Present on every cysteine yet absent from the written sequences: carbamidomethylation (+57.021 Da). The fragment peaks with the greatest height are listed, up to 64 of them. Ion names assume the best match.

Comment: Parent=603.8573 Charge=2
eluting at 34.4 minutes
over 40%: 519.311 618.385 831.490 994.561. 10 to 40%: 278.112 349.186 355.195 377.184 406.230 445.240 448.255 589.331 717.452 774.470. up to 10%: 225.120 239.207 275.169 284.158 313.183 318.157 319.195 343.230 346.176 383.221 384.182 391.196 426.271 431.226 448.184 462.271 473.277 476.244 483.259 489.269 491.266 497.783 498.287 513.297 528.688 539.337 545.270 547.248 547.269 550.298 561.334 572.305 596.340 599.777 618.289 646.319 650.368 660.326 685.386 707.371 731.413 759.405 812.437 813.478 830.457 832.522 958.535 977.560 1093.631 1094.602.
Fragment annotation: y3 +TAK (319.195); y4 +S (406.230); y5 +I (519.311); y6 +V (618.385); y7 +V (717.452); y8 +G (774.470); y9 +G (831.490); y10 +Y (994.561); y10²⁺ (497.783); y11 +V (1093.631); b6 (589.331); y9-H2O (813.478); y10-NH3²⁺ (489.269); int. YGG (278.112); int. VYGG (377.184)
Proposed sequence: LVYGGVVISTAK
Confidence in the match: very high, 99%
PTMs: none; Elemental formula: C56H95N13O16; Monoisotopic mass: 1205.7020 Da; Mass error: -1.6 ppm; Matched intensity: 64%; Cleavages seen: 9 of 11; From protein: Dehydrogenase with MaoC-like domain/dehydrogenase with MaoC-like domain (CCNA_03771, A0A0H3CE00); Location: 246-257; Residues the ladder does not order: T10-K12

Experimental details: Taxon: Caulobacter vibrioides NA1000. Recorded for this sample: strain: NA1000; material: whole cells. The proteins were cleaved with trypsin. MS/MS acquired on timsTOF Pro.